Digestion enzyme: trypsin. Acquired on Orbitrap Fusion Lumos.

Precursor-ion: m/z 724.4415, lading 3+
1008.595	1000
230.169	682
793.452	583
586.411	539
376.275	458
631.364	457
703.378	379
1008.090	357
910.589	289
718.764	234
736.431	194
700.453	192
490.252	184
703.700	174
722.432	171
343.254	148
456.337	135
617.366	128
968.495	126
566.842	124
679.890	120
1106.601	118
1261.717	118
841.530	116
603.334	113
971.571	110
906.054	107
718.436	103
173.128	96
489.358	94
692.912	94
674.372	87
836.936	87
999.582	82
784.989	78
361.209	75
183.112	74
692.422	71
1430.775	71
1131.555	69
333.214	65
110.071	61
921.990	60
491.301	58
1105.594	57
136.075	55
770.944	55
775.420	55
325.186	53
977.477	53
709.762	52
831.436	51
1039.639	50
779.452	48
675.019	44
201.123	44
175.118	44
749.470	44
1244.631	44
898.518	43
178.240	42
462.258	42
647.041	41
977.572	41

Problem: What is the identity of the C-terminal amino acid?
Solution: K (lysine).

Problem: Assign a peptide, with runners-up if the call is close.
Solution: (tmt)-MEIATK(tmt)EPLNPIK(tmt)
Confidence in the match: 99%

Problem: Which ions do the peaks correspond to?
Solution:
- 376.275: y1
- 489.358: y2
- 586.411: y3
- 700.453: y4
- 910.589: y6
- 1039.639: y7
- 749.470: y9²⁺
- 784.989: y10²⁺
- 841.530: y11²⁺
- 906.054: y12²⁺
- 361.209: b1
- 490.252: b2
- 603.334: b3
- 674.372: b4
- 775.420: b5
- 566.842: b6²⁺
- 1261.717: b7
- 631.364: b7²⁺
- 679.890: b8²⁺
- 736.431: b9²⁺
- 793.452: b10²⁺
- 898.518: b12²⁺
- 333.214: a1
- 462.258: a2
- 718.436: precursor-H2O³⁺
- 718.764: precursor-NH3³⁺
- 325.186: int PLN
- 230.169: intact tag